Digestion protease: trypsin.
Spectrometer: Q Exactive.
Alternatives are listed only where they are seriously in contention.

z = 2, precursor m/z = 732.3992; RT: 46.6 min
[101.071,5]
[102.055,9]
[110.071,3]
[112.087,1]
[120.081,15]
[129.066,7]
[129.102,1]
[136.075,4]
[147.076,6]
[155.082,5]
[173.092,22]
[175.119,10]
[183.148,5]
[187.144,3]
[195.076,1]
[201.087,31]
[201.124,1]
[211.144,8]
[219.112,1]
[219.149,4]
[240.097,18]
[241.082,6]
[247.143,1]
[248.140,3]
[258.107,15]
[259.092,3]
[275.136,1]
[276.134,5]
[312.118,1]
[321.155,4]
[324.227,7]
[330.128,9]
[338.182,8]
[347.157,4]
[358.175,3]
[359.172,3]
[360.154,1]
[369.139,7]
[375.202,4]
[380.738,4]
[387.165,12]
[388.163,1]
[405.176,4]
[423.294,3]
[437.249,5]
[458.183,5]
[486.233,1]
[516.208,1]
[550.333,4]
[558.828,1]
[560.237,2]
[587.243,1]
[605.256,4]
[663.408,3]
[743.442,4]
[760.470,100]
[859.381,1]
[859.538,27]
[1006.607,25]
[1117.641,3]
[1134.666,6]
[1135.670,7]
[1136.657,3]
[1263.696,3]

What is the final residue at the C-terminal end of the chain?
R = arginine.

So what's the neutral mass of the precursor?
M = (m/z − 1.00728) × 2 = 1462.784 Da.

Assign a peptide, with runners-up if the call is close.
AEEQFVPLLVYR
Reliability: 99%

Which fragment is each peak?
101.07 [imm Q], 102.06 [imm E], 112.09 [imm R-NH3], 120.08 [imm F], 136.08 [imm Y], 173.09 [a2], 175.12 [y1], 183.15 [internal-PL-CO], 201.09 [b2], 211.14 [internal-PL], 219.15 [internal-FV-CO], 240.10 [internal-EQ-H2O], 241.08 [internal-EE-H2O], 247.14 [internal-FV], 248.14 [internal-QF-CO], 258.11 [internal-EQ], 259.09 [internal-EE], 276.13 [internal-QF], 312.12 [b3-H2O], 321.16 [y2-NH3], 324.23 [internal-PLL], 330.13 [b3], 338.18 [y2], 375.20 [internal-QFV], 380.74 [y6++], 387.17 [internal-EQF-H2O], 405.18 [internal-EQF], 423.29 [internal-VPLL], 437.25 [y3], 458.18 [b4], 550.33 [y4], 587.24 [b5-H2O], 605.26 [b5], 743.44 [y6-NH3], 760.47 [y6], 859.54 [y7], 1006.61 [y8], 1117.64 [y9-NH3], 1134.67 [y9], 1135.67 [y9 isotope], 1263.70 [y10]

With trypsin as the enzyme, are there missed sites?
Missed cleavages: none.

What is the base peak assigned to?
Peak at m/z 760.470, assigned y6: the last 6 residues (PLLVYR), charge 1+.

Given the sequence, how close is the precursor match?
The theoretical value, m/z 732.3983, yields a relative error of +1.3 ppm.

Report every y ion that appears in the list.
y1, y2, y3, y4, y6, y7, y8, y9 and y10.